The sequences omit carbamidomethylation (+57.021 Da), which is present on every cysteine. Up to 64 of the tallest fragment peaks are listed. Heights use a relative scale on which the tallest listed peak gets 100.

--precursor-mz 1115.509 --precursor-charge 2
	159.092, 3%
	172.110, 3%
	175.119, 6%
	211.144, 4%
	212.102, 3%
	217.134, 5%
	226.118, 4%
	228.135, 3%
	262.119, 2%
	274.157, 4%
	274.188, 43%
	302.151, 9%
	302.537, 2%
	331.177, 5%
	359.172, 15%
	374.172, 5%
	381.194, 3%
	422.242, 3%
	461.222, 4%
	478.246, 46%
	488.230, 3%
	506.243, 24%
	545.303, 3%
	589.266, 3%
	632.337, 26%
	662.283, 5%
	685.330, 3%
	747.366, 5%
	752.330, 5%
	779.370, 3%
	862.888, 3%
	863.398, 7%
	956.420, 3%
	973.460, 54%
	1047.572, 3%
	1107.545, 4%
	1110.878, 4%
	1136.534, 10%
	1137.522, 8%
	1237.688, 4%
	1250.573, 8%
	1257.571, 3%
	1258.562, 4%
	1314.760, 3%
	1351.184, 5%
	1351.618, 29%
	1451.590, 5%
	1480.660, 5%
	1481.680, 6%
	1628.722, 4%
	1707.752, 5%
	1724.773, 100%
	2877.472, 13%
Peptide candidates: {"PGFGFPFETNYPEDSGVDVR": "secure, 99%"}
Mods: none | Chemical formula: C102H140N24O33 | Calculated mass: 2229.0015 Da | Bond coverage: 13 of 19 | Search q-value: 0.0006 | Protein: Ubiquitin carboxyl-terminal hydrolase 26 (Usp26, Q99MX1) | Protein's organism: Mus musculus | Observed mass: 2229.003 Da | Order taken from the database: P1-F3, P6-F7, P12-E13, G16-D18
Interpreted peaks: y1 (175.119) | y2 (274.188) | y5 (545.303) | y6 (632.337) | y7 (747.366) | y9 (973.460) | y10 (1136.534) | y11 (1250.573) | y12 (1351.618) | y13 (1480.660) | y15 (1724.773) | y15²⁺ (862.888) | b3 (302.151) | b4 (359.172) | b5 (506.243) | b11 (1257.571) | y15-NH3 (1707.752) | b5-H2O (488.230) | a3 (274.157) | a4 (331.177) | a5 (478.246) | internal GFG (262.119) | internal PFE (374.172) | internal PFETN (589.266) | internal PFETNY (752.330)

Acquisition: The analysed material came from Mus musculus. Sample details: strain: EGFP-SSC cell line; material: spermatogonial stem cell lysate; treatment: H3S10ph peptide bait; time: 48 h differentiation co-culture; extract: biotin-streptavidin peptide pull-down, on-bead digest. Proteolytic enzyme: trypsin. Acquisition was done on Orbitrap Fusion Lumos. These are deconvoluted peaks, so an ion of higher charge, the precursor included, can appear at its 1+ m/z.